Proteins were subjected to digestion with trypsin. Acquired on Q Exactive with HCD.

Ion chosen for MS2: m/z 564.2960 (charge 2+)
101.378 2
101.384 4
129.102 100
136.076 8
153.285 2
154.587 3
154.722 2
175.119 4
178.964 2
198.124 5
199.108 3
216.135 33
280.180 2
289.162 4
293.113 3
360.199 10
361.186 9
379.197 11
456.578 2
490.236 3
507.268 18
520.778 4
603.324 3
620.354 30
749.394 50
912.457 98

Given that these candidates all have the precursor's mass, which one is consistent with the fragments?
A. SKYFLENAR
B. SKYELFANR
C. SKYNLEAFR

B, which is SKYELFANR.

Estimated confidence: 0.99
Fragment ions: y7 at 912.457, y6 at 749.394, b2 at 216.135, y5 at 620.354, y4 at 507.268, b3 at 379.197, y3 at 360.199, b3-H2O at 361.186, imm Y at 136.076, b2-H2O at 198.124, y1 at 175.119, y8 2+ at 520.778, y2 at 289.162, b2-NH3 at 199.108, internal YE at 293.113